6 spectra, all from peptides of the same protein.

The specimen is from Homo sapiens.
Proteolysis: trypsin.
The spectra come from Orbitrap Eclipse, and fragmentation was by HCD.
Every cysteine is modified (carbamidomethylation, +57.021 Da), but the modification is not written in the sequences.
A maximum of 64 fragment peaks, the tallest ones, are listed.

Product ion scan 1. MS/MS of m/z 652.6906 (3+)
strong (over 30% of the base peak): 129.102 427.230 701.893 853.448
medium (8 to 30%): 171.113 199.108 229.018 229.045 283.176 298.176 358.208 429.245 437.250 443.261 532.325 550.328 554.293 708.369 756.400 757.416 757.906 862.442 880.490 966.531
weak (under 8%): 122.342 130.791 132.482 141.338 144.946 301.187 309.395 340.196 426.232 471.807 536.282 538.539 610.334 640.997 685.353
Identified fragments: 853.45 (y9), 129.10 (y1-H2O), 701.89 (y15^2), 427.23 (y9^2), 437.25 (internal PGPGK), 757.42 (y16-NH3^2), 554.29 (b5), 708.37 (b7), 171.11 (a2), 298.18 (b3), 358.21 (y4), 199.11 (b2), 756.40 (y8), 283.18 (y3-H2O), 966.53 (y10), 862.44 (b9), 429.25 (y5), 426.23 (b4), 340.20 (y4-H2O), 301.19 (y3), 685.35 (y7), 536.28 (b5-H2O)
Proposed sequence: TPVQQPGPGKIPAQQAGPGK
Match probability: 0.99
Alternatives: nothing close

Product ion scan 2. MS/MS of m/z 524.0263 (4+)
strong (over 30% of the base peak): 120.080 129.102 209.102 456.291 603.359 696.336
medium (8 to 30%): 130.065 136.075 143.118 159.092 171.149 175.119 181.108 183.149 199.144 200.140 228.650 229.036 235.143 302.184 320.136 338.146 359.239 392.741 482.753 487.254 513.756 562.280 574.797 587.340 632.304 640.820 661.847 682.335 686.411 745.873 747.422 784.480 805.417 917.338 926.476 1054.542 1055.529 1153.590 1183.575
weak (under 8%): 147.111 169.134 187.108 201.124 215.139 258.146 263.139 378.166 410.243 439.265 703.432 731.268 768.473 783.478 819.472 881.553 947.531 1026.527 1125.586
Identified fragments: 456.29 (y4), 120.08 (imm. F), 603.36 (y5), 696.34 (b12^2), 209.10 (b2), 338.15 (b3), 632.30 (b11^2), 136.08 (imm. Y), 228.65 (y4^2), 482.75 (b8^2), 320.14 (b3-H2O), 359.24 (y3), 175.12 (y1), 745.87 (b13^2), 181.11 (a2), 302.18 (y5^2), 574.80 (b10^2), 439.27 (y4-NH3)
Proposed sequence: HAEPPYRIPSDQVFPIAR
Match probability: 0.99
Alternatives: nothing close

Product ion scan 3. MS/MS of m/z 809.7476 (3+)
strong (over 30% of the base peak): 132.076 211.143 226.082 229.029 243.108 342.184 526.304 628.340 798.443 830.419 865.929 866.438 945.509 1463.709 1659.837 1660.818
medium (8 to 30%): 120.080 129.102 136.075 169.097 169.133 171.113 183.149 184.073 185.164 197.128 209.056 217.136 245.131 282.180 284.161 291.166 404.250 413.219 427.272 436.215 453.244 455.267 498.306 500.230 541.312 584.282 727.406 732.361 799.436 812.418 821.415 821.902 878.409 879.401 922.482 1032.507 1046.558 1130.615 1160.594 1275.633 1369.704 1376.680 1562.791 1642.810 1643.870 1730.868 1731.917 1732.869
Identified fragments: 243.11 (b2), 1659.84 (y16), 830.42 (y16^2), 342.18 (internal PLM), 211.14 (internal PL), 628.34 (y6), 226.08 (b2-NH3), 798.44 (y8), 866.44 (y17^2+i), 945.51 (y9), 526.30 (internal PLMIA), 1463.71 (y14), 865.93 (y17^2), 455.27 (internal PLMI), 183.15 (internal PL-CO), 120.08 (imm. F), 1730.87 (y17), 1160.59 (y11), 727.41 (y7), 821.42 (y16-H2O^2), 1046.56 (y10), 129.10 (y1-H2O), 732.36 (y14^2), 291.17 (y3), 436.22 (b4-NH3), 1376.68 (y13), 245.13 (internal LM), 169.13 (internal PV-CO), 1275.63 (y12), 282.18 (internal IAP), 413.22 (internal MIAP), 541.31 (y5), 821.90 (y16-NH3^2), 404.25 (y4), 1562.79 (y15), 1642.81 (y16-NH3), 217.14 (internal LM-CO), 197.13 (internal PV), 584.28 (b5), 169.10 (internal AP), 453.24 (b4), 171.11 (internal AV), 284.16 (internal PVS), 922.48 (y18^2)
Proposed sequence: NQPLMIAPVSTDNTFAVSHLGSK
Match probability: 0.99
Alternatives: nothing close

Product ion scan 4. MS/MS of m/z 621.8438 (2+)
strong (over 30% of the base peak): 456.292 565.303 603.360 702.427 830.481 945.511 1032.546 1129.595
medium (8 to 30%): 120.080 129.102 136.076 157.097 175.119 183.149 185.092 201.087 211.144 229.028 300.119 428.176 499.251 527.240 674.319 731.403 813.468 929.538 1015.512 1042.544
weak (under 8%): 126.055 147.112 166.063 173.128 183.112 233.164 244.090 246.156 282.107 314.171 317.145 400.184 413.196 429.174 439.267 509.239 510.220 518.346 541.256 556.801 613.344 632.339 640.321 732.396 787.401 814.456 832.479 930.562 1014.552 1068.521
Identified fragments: 1032.55 (y9), 603.36 (y5), 565.30 (y10^2), 456.29 (y4), 830.48 (y7), 702.43 (y6), 945.51 (y8), 1129.60 (y10), 300.12 (internal PSD), 428.18 (internal PSDQ), 185.09 (internal PS), 120.08 (imm. F), 175.12 (y1), 183.15 (a2), 157.10 (internal PS-CO), 211.14 (b2), 813.47 (y7-NH3), 1015.51 (y9-NH3), 282.11 (internal PSD-H2O), 246.16 (y2), 439.27 (y4-NH3), 640.32 (b6), 787.40 (b7), 541.26 (b5), 244.09 (internal DQ), 413.20 (b4)
Proposed sequence: IPSDQVFPIAR
Match probability: 0.99
Alternatives: nothing close

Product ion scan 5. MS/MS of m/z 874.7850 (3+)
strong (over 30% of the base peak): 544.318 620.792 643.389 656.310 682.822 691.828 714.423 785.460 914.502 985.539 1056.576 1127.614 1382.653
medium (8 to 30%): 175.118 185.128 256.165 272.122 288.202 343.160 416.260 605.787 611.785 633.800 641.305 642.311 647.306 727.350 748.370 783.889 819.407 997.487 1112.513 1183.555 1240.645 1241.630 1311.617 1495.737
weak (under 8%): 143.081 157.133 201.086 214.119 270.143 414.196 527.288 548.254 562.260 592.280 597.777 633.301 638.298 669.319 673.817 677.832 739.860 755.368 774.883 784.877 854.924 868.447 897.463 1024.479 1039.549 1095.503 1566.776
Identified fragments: 985.54 (y9), 691.83 (b14^2), 785.46 (y7), 1056.58 (y10), 1127.61 (y11), 914.50 (y8), 714.42 (y6), 1382.65 (b14), 656.31 (b13^2), 643.39 (y5), 544.32 (y4), 620.79 (b12^2), 682.82 (b14-H2O^2), 1311.62 (b13), 647.31 (b13-H2O^2), 748.37 (b15^2), 783.89 (b16^2), 175.12 (y1), 416.26 (y3), 611.79 (b12-H2O^2), 1495.74 (b15), 288.20 (y2), 1183.56 (b11), 997.49 (b9), 819.41 (b17^2), 1112.51 (b10), 256.17 (internal AAI), 343.16 (internal AAAE), 185.13 (internal AI), 272.12 (internal AAE), 592.28 (b11^2), 201.09 (internal AE), 868.45 (b8), 774.88 (b16-H2O^2), 143.08 (internal AA), 548.25 (b10-NH3^2), 1566.78 (b16), 527.29 (y4-NH3), 157.13 (internal AI-CO), 854.92 (b18^2), 270.14 (b3-H2O), 739.86 (b15-NH3^2), 214.12 (internal AAA), 1039.55 (y10-NH3), 755.37 (b7)
Proposed sequence: TSVTQTHLEDAGAAIAAAEAAVQQLR
Match probability: 0.99
Alternatives: nothing close

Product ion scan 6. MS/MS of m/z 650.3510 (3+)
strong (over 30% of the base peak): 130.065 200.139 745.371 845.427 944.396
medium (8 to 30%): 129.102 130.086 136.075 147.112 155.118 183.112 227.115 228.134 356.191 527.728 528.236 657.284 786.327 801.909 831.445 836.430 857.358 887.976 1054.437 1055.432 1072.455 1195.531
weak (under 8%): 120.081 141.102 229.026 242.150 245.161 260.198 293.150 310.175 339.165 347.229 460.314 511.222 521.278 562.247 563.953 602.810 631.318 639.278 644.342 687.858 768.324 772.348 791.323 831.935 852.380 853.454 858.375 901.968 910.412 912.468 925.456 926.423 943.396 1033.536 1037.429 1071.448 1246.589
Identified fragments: 745.37 (b14^2), 845.43 (b16^2), 147.11 (y1), 129.10 (y1-H2O), 130.09 (y1-NH3), 836.43 (b16-H2O^2), 801.91 (b15^2), 227.12 (b2-NH3), 136.08 (imm. Y), 631.32 (b12^2), 901.97 (b17^2), 460.31 (y4), 853.45 (y16^2), 260.20 (y2), 687.86 (b13^2), 644.34 (precursor-H2O^3), 521.28 (b10^2), 347.23 (y3), 602.81 (b11^2), 925.46 (b9-NH3)
Proposed sequence: SRPSSRPSSVYGLDLSIK
Match probability: 0.99
Alternatives: nothing close

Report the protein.
Protein piccolo (PCLO, Q9Y6V0).